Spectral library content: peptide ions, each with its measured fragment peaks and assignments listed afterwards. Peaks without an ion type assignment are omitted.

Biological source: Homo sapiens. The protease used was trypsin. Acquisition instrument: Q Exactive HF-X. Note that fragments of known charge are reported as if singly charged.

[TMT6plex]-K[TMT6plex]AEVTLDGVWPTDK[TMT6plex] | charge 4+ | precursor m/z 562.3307
159.092 -> 34 <immonium W>
230.171 -> 100 <tag ion>
376.277 -> 14 <y1>
491.305 -> 6 <y2>
592.352 -> 8 <y3>
689.405 -> 14 <y4>
721.406 -> 5 <y11-H2O(2+)>
787.509 -> 6 <b3>
886.579 -> 5 <b4>
987.626 -> 13 <b5>
1100.713 -> 3 <b6>
1215.738 -> 19 <b7>
1272.760 -> 27 <b8>
Certainty: 99%

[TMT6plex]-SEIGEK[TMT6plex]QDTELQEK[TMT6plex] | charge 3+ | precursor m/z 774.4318
101.071 -> 4 <immonium Q>
102.055 -> 5 <immonium E>
230.171 -> 58 <tag ion>
317.203 -> 4 <b1>
376.277 -> 18 <y1>
418.251 -> 2 <a2>
446.246 -> 13 <b2>
505.319 -> 8 <y2>
559.331 -> 4 <b3>
616.354 -> 4 <b4>
633.378 -> 6 <y3>
745.394 -> 4 <b5>
746.464 -> 7 <y4>
875.508 -> 3 <y5>
976.555 -> 10 <y6>
1091.581 -> 3 <y7>
1102.654 -> 3 <b6>
1345.740 -> 30 <b8>
1446.788 -> 2 <b9>
1575.826 -> 10 <b10>
1688.918 -> 4 <b11>
1705.940 -> 2 <y10>
1762.966 -> 5 <y11>
1946.018 -> 3 <b13>
2321.289 -> 100 <parent>
Certainty: 99%